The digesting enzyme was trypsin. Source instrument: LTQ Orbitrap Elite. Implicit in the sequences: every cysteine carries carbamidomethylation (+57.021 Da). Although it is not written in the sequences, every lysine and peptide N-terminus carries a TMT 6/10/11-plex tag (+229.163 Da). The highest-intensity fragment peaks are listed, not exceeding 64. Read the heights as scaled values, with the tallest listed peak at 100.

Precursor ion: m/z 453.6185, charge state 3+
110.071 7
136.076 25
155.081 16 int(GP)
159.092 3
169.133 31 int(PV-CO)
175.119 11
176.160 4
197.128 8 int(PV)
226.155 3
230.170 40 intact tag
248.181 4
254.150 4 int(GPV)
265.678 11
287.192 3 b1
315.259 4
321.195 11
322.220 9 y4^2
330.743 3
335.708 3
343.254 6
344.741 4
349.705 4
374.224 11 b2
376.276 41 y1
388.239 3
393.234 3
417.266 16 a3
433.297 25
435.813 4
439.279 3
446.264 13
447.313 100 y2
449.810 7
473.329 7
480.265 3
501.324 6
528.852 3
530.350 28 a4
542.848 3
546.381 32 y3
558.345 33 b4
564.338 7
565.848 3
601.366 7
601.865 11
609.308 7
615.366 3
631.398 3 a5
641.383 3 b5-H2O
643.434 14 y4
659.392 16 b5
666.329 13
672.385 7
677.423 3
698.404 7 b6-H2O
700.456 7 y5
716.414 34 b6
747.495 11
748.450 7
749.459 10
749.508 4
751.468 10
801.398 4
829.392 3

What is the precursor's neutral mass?
1357.834 Da [(m/z − 1.00728) × 3].

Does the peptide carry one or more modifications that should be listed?
Modifications to report: none.

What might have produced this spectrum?
GSAITGPVAK (confidence 99%)